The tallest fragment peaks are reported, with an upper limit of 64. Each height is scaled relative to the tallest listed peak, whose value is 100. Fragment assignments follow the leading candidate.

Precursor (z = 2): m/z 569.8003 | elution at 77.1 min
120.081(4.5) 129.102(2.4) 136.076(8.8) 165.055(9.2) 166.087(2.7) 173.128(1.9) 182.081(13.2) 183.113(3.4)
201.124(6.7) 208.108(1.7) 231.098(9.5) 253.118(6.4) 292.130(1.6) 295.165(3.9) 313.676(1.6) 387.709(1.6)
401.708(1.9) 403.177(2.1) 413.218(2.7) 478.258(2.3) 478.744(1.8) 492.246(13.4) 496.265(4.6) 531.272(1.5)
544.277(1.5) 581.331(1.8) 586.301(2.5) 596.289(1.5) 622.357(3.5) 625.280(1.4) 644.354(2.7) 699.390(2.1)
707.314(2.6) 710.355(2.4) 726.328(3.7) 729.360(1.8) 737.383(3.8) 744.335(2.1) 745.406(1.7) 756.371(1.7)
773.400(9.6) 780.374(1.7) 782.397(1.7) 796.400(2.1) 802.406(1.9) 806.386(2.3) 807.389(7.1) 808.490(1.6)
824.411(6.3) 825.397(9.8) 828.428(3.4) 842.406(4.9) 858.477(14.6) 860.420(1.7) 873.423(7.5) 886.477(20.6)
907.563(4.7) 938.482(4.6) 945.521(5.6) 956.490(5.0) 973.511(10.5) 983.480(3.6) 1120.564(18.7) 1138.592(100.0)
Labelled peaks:
| m/z | ion |
|---|---|
| 166.09 | y1 +F |
| 253.12 | y2 +S |
| 403.18 | b3 +MRD |
| 531.27 | b4 +K |
| 644.35 | b5 +L |
| 773.40 | b6 +E |
| 886.48 | b7 +L |
| 973.51 | b8 +S |
| 313.68 | b5-H2O++ |
| 756.37 | b6-NH3 |
| 956.49 | b8-NH3 |
| 478.26 | b8-H2O++ |
| 478.74 | b8-NH3++ |
| 745.41 | a6 |
| 945.52 | a8 |
| 1138.59 | precursor |
| 120.08 | Imm-F |
Top candidate: MRDKLELSF 0.99
Chemical formula: C50H83N13O15S; Precursor error: +0.7 ppm; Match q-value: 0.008; Protein: N-myc-interactor (NMI, Q13287); Protein positions: 173-181; Neutral mass: 1137.586 Da

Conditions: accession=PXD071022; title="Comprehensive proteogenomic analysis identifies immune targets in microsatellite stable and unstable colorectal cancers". The sample was taken from Homo sapiens. Conditions of this sample: material: primary tumor tissue (colon); clinical group: colorectal adenocarcinoma; extract: HLA class I peptides (W6/32 immunoprecipitation). Undigested sample; no protease applied. Measurements were performed with Orbitrap Ascend as the instrument.